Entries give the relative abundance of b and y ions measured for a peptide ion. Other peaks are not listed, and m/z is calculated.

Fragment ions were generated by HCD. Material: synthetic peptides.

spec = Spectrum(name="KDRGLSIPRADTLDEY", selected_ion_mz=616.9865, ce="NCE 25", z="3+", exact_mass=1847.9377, mass_to_charge=[182.081, 311.124, 385.730, 426.151, 512.307, 605.339, 655.862, 712.404, 769.918, 834.439, 1079.500], int=[47, 4, 5, 3, 2, 7, 6, 30, 75, 100, 1], ion=["y1", "y2", "b7^2", "y3", "b9^2", "b11^2", "b12^2", "b13^2", "b14^2", "b15^2", "y9"])

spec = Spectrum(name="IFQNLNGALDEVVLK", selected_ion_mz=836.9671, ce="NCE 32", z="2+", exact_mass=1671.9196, mass_to_charge=[147.113, 260.197, 261.160, 359.265, 389.218, 458.334, 503.261, 587.376, 616.345, 702.403, 706.891, 780.425, 815.487, 858.447, 886.524, 943.546, 1057.589, 1170.673, 1284.716, 1412.774], int=[30, 37, 33, 30, 28, 19, 30, 22, 20, 27, 3, 3, 31, 3, 19, 67, 100, 34, 50, 9], ion=["y1", "y2", "b2", "y3", "b3", "y4", "b4", "y5", "b5", "y6", "y13^2", "y14^2", "y7", "b8", "y8", "y9", "y10", "y11", "y12", "y13"])

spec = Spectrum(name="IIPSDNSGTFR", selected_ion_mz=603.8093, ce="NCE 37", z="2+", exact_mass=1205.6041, mass_to_charge=[175.119, 227.175, 322.187, 423.235, 480.257, 490.725, 567.289, 681.331, 796.358, 883.390, 980.443], int=[12, 9, 4, 3, 17, 32, 16, 52, 39, 100, 97], ion=["y1", "b2", "y2", "y3", "y4", "y9^2", "y5", "y6", "y7", "y8", "y9"])

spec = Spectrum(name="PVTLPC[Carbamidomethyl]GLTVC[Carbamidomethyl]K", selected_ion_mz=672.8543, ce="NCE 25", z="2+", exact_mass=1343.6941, mass_to_charge=[147.113, 197.128, 298.176, 307.143, 406.212, 411.260, 467.728, 507.260, 524.270, 624.328, 677.365, 837.396, 934.448, 1038.565, 1047.533, 1148.580, 1247.649], int=[3, 33, 41, 9, 2, 26, 11, 6, 3, 2, 4, 3, 100, 2, 13, 35, 2], ion=["y1", "b2", "b3", "y2", "y3", "b4", "y8^2", "y4", "y9^2", "y11^2", "y6", "y7", "y8", "b10", "y9", "y10", "y11"])

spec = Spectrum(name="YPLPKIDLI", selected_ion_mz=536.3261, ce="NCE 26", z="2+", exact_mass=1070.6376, mass_to_charge=[132.102, 245.186, 261.123, 349.726, 374.207, 406.268, 414.237, 454.794, 470.779, 599.355, 601.392, 698.445, 712.439, 811.529, 827.466, 908.582, 940.550], int=[16, 7, 36, 2, 22, 9, 6, 72, 20, 2, 3, 100, 4, 40, 14, 21, 26], ion=["y1", "y2", "b2", "y6^2", "b3", "y7^2", "b7^2", "y8^2", "b8^2", "b5", "y5", "y6", "b6", "y7", "b7", "y8", "b8"])

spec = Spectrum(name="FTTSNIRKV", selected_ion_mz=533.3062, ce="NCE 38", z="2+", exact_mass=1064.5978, mass_to_charge=[246.181, 249.123, 315.208, 358.724, 402.282, 409.248, 459.772, 515.366, 629.409, 716.441, 817.489, 918.537], int=[5, 11, 1, 6, 9, 10, 7, 11, 22, 56, 100, 32], ion=["y2", "b2", "y5^2", "y6^2", "y3", "y7^2", "y8^2", "y4", "y5", "y6", "y7", "y8"])

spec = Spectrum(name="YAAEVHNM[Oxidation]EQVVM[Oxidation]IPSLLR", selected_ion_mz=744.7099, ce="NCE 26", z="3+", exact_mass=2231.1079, mass_to_charge=[175.119, 235.108, 288.203, 293.190, 306.145, 349.732, 423.249, 435.187, 472.784, 488.319, 531.221, 534.256, 585.372, 595.251, 644.785, 671.315, 694.319, 698.456, 767.837, 824.379, 845.491, 849.937, 899.471, 932.393, 944.560, 963.992, 999.511, 1035.030, 1043.628, 1061.436, 1189.494, 1288.563, 1387.631, 1534.667], int=[5, 19, 1, 11, 5, 3, 4, 2, 11, 3, 5, 2, 100, 52, 34, 4, 12, 27, 16, 1, 56, 4, 2, 2, 34, 3, 19, 6, 12, 11, 16, 15, 5, 2], ion=["y1", "b2", "y2", "y5^2", "b3", "y6^2", "y7^2", "b4", "y8^2", "y4", "b9^2", "b5", "y5", "b10^2", "b11^2", "b6", "b12^2", "y6", "b13^2", "b14^2", "y7", "y14^2", "y15^2", "b8", "y8", "y16^2", "y17^2", "y18^2", "y9", "b9", "b10", "b11", "b12", "b13"])

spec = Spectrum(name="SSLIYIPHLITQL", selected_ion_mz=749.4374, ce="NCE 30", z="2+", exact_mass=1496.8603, mass_to_charge=[132.102, 175.071, 260.160, 288.155, 361.208, 401.239, 564.303, 724.435, 821.488, 934.572, 1097.635, 1210.719], int=[6, 11, 11, 73, 17, 33, 19, 11, 100, 30, 70, 31], ion=["y1", "b2", "y2", "b3", "y3", "b4", "b5", "y6", "y7", "y8", "y9", "y10"])

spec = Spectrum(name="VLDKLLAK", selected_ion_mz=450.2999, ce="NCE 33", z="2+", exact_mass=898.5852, mass_to_charge=[147.113, 213.160, 218.150, 286.710, 328.187, 331.234, 344.224, 400.766, 444.318, 456.282, 569.366, 572.413, 682.450, 687.440, 753.487, 800.524], int=[27, 16, 18, 2, 3, 25, 6, 38, 22, 3, 8, 26, 6, 100, 4, 49], ion=["y1", "b2", "y2", "y5^2", "b3", "y3", "y6^2", "y7^2", "y4", "b4", "b5", "y5", "b6", "y6", "b7", "y7"])